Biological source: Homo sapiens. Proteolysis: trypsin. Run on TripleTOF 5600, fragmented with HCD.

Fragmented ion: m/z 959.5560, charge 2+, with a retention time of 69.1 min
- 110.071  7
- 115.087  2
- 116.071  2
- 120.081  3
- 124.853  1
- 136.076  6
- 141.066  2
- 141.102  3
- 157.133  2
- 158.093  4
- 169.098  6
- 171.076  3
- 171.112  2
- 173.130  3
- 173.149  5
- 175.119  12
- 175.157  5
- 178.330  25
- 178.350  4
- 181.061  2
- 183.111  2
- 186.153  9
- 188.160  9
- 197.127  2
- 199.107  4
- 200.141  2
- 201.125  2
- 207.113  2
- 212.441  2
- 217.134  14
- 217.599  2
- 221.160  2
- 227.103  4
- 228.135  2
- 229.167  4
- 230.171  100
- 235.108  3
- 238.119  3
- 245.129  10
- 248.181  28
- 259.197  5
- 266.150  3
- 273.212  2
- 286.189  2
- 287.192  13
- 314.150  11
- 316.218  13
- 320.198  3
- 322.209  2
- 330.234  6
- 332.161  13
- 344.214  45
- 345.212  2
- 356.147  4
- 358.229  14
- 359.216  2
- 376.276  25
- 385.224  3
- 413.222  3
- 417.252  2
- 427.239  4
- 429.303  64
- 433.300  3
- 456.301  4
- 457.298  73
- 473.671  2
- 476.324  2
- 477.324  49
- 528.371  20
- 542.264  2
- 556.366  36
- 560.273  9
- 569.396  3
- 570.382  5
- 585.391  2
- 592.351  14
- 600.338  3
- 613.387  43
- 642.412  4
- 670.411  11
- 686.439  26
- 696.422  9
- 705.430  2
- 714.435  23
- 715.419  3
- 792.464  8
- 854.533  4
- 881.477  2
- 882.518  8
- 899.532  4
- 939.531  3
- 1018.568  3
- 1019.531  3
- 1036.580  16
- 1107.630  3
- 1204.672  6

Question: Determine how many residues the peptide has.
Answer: 15 amino acid residues.

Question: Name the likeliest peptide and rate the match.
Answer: [+229.1629]-GGLVGTPAPFSIDTK[+229.1629]
Chance of being right: 0.99
Next best: nothing close

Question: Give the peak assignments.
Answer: immonium F at 120.081, int. PA-CO at 141.102, int. PA at 169.098, int. GL at 171.112, int. SI-CO at 173.130, int. TP at 199.107, int. SI at 201.125, int. FS-CO at 207.113, int. PF-CO at 217.134, cleaved tag at 230.171, int. FS at 235.108, int. PF at 245.129, a1 at 259.197, int. PAP at 266.150, b1 at 287.192, int. PFS-H2O at 314.150, a2 at 316.218, int. PFS at 332.161, b2 at 344.214, y1 at 376.276, a3 at 429.303, b3 at 457.298, y2 at 477.324, a4 at 528.371, b4 at 556.366, int. PFSID at 560.273, a5 at 585.391, y3 at 592.351, b5 at 613.387, a6 at 686.439, b6-H2O at 696.422, y4 at 705.430, b6 at 714.435, y5 at 792.464, a8 at 854.533, b8 at 882.518, y6 at 939.531, y7-H2O at 1018.568, y7 at 1036.580, y8 at 1107.630, y9 at 1204.672

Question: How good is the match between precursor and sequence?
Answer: We calculate m/z 959.5561, so the error is -0.1 ppm.

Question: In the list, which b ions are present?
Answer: b1, b2, b3, b4, b5, b6 and b8.